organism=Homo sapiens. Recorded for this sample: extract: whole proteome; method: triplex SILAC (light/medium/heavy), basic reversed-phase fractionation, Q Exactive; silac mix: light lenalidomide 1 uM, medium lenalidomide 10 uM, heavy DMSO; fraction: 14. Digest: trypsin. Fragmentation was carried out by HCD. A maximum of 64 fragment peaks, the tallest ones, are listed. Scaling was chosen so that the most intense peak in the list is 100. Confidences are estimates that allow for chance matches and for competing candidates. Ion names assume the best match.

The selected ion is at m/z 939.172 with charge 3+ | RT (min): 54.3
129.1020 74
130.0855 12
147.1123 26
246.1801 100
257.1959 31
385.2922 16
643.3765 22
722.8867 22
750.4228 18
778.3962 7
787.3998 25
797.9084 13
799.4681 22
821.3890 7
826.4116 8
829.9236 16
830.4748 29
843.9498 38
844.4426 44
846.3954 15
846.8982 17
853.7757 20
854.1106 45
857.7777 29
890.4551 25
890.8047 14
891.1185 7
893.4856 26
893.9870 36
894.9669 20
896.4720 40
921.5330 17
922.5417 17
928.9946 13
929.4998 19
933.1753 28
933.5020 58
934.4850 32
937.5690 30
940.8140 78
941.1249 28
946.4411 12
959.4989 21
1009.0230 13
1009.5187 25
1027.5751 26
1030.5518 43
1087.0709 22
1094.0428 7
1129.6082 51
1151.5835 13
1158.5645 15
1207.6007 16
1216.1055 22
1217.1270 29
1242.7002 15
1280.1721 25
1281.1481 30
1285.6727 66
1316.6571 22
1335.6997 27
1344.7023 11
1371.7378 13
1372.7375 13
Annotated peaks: 129.1020 [b2(2+)], 130.0855 [y1-NH3], 147.1123 [y1], 246.1801 [y2], 257.1959 [b2], 385.2922 [b3], 643.3765 [b5], 722.8867 [b13(2+)], 750.4228 [y13(2+)], 778.3962 [b14-H2O(2+)], 787.3998 [b14(2+)], 799.4681 [b7], 830.4748 [y7], 843.9498 [b15(2+)], 853.7757 [y23(3+)], 854.1106 [y23(3+) iso1], 893.4856 [b16(2+)], 893.9870 [b16(2+) iso1], 894.9669 [y16(2+)], 896.4720 [y24(3+)], 928.9946 [b17(2+)], 929.4998 [b17(2+) iso1], 933.1753 [parent-H2O(3+)], 933.5020 [parent-NH3(3+)], 959.4989 [y8], 1009.0230 [y18(2+)], 1009.5187 [y18(2+) iso1], 1027.5751 [b9], 1030.5518 [y9], 1087.0709 [y20(2+)], 1129.6082 [y10], 1151.5835 [y21(2+)], 1207.6007 [y22-NH3(2+)], 1216.1055 [y22(2+)], 1242.7002 [y11], 1280.1721 [y23(2+)], 1285.6727 [b23(2+)], 1316.6571 [b12], 1335.6997 [y24-NH3(2+)], 1371.7378 [y12], 1372.7375 [y12 iso1]
Candidate: KKKEEGVIDSSDKEIVAEAERLDVK - high
Modifications: none
Theoretical neutral mass: 2814.4975 Da
Matched intensity: 70%
Bonds covered: 16 of 24
Protein match: Eukaryotic translation initiation factor 5 (EIF5, P55010)
Observed mass: 2814.494 Da